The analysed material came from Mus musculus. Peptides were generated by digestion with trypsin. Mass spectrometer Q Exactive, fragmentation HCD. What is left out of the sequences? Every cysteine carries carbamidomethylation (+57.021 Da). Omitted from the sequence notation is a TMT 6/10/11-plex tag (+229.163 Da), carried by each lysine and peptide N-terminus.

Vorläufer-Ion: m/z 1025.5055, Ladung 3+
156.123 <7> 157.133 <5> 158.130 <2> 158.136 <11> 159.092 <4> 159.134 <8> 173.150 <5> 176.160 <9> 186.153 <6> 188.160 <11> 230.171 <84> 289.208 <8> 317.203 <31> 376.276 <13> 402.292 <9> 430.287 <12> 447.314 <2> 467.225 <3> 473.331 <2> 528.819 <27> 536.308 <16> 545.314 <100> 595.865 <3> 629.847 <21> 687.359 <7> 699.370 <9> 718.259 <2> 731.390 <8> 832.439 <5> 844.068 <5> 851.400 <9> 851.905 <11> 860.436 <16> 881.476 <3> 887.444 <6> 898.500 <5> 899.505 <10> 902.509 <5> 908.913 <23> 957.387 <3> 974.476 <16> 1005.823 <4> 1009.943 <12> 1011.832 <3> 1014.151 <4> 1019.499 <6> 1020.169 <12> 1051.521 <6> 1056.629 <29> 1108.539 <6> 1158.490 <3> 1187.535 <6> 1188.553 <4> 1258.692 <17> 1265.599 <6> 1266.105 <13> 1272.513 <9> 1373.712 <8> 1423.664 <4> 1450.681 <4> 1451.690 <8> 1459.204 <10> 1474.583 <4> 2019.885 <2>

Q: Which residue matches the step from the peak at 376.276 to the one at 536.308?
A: The step is 160.032; cysteine (C) with carbamidomethylation has residue mass 160.031 and matches it.

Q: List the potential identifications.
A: SLDWENPTEREDDSDKYCK
Chance of being right: 0.99

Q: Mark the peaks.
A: b3 = 545.31, cleaved tag = 230.17, b1 = 317.20, y4 = 1056.63, y4^2 = 528.82, b13^2 = 908.91, y6^2 = 629.85, y6 = 1258.69, b6 = 974.48, y2 = 536.31, b5 = 860.44, y1 = 376.28, y16^2 iso1 = 1266.11, b15^2 = 1009.94, b2 = 430.29, b12^2 iso1 = 851.91, y3 = 699.37, b12^2 = 851.40, a2 = 402.29, a1 = 289.21, b4 = 731.39, y7 = 1373.71, y7^2 = 687.36, parent-18^3 = 1019.50, y16^2 = 1265.60, y10^2 = 887.44, y16^3 = 844.07, a5 = 832.44, immonium W = 159.09